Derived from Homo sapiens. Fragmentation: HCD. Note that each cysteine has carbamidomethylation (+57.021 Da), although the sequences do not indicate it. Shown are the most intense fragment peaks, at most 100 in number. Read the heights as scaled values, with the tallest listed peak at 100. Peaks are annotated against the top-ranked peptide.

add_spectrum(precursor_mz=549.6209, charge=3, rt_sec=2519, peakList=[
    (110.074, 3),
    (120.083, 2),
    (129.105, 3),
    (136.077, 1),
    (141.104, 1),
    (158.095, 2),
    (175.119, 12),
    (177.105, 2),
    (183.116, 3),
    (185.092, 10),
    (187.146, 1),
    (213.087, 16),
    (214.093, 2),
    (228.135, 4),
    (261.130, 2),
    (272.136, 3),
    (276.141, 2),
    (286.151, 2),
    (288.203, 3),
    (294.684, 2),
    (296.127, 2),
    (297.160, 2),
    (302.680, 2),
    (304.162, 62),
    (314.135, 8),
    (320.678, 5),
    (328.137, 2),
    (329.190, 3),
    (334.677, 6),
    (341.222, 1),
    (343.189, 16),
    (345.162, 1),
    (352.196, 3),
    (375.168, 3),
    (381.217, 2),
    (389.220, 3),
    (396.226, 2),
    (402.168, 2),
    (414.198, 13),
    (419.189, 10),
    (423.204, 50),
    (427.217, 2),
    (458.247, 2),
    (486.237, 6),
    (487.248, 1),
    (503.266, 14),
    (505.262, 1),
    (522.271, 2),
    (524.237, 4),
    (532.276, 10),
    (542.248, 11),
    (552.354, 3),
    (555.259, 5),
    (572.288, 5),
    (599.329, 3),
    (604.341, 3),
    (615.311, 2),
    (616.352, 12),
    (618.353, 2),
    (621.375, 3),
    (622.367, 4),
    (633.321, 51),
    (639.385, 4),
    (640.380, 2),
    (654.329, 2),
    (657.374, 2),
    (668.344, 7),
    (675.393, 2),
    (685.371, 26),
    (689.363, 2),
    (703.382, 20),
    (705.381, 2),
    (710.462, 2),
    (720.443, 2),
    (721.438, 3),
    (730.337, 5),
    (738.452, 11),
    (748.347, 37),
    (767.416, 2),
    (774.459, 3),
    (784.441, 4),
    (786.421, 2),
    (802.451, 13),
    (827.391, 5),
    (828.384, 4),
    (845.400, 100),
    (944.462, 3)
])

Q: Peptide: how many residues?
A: Peptide length = 14 residues.

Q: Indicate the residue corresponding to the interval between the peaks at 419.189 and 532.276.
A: Observed difference: 113.087. Matching residue: leucine or isoleucine (L/I). Residue mass: 113.084.

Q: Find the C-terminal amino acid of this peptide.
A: Arginine, written R.

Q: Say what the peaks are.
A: {"175.12": "y1", "304.16": "y2", "419.19": "y3", "532.28": "y4", "633.32": "y5", "748.35": "y6", "845.40": "y7", "423.20": "y7++", "944.46": "y8", "276.14": "b2", "389.22": "b3", "503.27": "b4", "616.35": "b5", "703.38": "b6", "352.20": "b6++", "802.45": "b7", "158.10": "y1-NH3", "286.15": "y2-H2O", "615.31": "y5-H2O", "730.34": "y6-H2O", "827.39": "y7-H2O", "414.20": "y7-H2O++", "486.24": "b4-NH3", "552.35": "b5-CH4SO", "599.33": "b5-NH3", "639.39": "b6-CH4SO", "685.37": "b6-H2O", "343.19": "b6-H2O++", "738.45": "b7-CH4SO", "784.44": "b7-H2O", "774.46": "a7", "185.09": "internal PD-CO", "213.09": "internal PD", "228.14": "internal IN", "296.13": "internal PDT-H2O", "314.14": "internal PDT", "341.22": "internal INL", "375.17": "internal M[Oxidation]IN", "427.22": "internal PDTI", "542.25": "internal PDTID"}

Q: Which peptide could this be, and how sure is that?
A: KM[Oxidation]INLSVPDTIDER (99%)

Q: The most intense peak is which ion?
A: Peak at m/z 845.400, assigned y7: the last 7 residues (PDTIDER), charge 1+.

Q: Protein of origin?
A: Plastin-2 (LCP1, P13796), residues 165 to 178; the same sequence is also encoded elsewhere (other genes: 1).

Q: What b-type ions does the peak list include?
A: b2, b3, b4, b5, b6 and b7.

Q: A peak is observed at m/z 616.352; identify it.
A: The m/z 616.352 peak is b5, meaning the first 5 residues (KMINL), charge 1+.